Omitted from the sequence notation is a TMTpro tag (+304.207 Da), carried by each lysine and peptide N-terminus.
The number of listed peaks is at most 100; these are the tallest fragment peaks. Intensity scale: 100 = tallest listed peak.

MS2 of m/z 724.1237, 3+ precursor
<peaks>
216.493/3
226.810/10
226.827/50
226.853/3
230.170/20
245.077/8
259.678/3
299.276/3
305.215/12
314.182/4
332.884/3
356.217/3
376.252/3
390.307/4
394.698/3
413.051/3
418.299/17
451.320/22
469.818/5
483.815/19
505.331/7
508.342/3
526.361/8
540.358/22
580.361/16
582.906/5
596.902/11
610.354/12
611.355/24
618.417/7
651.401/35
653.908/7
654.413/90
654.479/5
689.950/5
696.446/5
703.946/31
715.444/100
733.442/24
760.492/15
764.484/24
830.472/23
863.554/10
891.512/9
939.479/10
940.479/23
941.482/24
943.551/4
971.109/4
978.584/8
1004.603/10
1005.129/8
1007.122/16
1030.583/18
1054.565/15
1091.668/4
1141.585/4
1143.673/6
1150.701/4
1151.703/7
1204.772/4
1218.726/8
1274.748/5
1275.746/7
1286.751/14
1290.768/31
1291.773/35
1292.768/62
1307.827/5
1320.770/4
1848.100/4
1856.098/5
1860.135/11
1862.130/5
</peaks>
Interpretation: KTQLIDVIAEK
Est. probability: 99%
Runners-up: n/a
Modified residues: only the fixed ones
Elemental formula: C80[13C]21H175N17[15N]6O27
Theoretical neutral mass: 2169.3554 Da
Mass error: -2.8 ppm
Intensity explained: 31%
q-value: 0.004
Precursor neutral mass: 2169.349 Da
Ion assignments: intact tag (305.215), y1 (451.320), b3^2+ (483.815), b4^2+ (540.358), y2 (580.361), b5^2+ (596.902), y3 (651.401), b6^2+ (654.413), b7^2+ (703.946), b8^2+ (760.492), y4 (764.484), y5 (863.554), y6 (978.584), y7 (1091.668), b6 (1307.827)

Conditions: Protease: trypsin. These spectra were measured on Orbitrap Fusion Lumos.